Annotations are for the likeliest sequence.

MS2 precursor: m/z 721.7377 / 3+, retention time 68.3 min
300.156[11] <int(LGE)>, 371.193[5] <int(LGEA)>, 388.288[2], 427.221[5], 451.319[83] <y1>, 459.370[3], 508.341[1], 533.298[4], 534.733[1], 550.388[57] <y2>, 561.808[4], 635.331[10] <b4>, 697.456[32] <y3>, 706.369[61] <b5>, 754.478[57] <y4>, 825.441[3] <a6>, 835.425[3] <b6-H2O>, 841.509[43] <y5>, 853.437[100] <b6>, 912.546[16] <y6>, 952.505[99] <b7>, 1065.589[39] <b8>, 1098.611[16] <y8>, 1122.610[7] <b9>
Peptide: (tmtpro)-SGGEAFVLGEASGFVK(tmtpro) (prob. 99%)
Mods: a TMTpro tag on the N-terminus and a TMTpro tag on K16
Molecular formula: C86[13C]14H157N19[15N]4O29
Calculated mass: 2162.1869 Da
Mass error: +2.0 ppm
Share of listed intensity explained: 97%
From protein: Sorting nexin-18 (SNX18, Q96RF0)
Protein positions: 238-253
Taxon: Homo sapiens
Observed mass: 2162.191 Da
Order taken from the database: S1-E4

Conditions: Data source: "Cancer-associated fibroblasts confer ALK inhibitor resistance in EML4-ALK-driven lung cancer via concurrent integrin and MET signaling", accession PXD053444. The specimen is from Homo sapiens. Experimental condition: run type: fraction series; extract: whole proteome (no phospho-enrichment); tmt channels: vehicle (DMSO) or ALK inhibitor (AL1), monoculture or coculture with fibroblasts, 4 replicates each; fraction: 16. The protease used was trypsin. MS/MS acquired on Q Exactive.